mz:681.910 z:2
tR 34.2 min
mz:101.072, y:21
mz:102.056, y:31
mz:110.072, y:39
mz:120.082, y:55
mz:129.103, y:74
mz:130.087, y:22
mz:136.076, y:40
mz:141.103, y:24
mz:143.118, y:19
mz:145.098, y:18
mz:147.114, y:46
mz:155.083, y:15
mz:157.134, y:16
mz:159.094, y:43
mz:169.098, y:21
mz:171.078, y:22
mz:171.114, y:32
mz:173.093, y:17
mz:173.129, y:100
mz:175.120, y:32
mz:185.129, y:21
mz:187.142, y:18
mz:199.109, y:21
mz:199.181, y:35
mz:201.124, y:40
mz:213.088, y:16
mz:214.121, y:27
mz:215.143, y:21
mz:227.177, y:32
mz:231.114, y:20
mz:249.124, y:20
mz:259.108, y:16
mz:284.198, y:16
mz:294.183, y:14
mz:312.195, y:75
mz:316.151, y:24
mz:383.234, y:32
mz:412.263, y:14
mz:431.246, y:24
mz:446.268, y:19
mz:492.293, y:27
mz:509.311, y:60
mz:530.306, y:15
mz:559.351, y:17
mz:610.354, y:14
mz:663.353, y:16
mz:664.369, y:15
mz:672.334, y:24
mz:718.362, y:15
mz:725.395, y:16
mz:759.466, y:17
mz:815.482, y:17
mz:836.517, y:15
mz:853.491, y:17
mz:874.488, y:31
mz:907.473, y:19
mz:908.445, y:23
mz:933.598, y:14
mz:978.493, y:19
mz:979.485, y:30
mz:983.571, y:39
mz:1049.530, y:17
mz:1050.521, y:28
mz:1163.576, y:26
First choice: GK[Formyl]LEAIITPPPAK (confidence 0.40)
Precursor neutral mass: 1361.805 Da
Ion assignments: y1 at 147.114; y4 at 412.263; y5 at 509.311; y6 at 610.354; y8 at 836.517; b2 at 214.121; y1-H2O at 129.103; y1-NH3 at 130.087; y2-NH3 at 201.124; y5-NH3 at 492.293; immonium E at 102.056

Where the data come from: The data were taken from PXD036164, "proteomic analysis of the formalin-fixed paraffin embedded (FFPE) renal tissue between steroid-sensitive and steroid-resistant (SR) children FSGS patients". The origin of the sample is Homo sapiens. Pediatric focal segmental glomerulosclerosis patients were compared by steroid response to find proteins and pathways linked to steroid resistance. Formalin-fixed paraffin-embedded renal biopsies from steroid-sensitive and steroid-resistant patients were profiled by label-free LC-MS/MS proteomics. Conditions of this sample: material: kidney biopsy, formalin-fixed paraffin-embedded; clinical group: focal segmental glomerulosclerosis (children). Proteins were proteolysed with trypsin. Fragmentation by HCD; spectra measured on Q Exactive HF.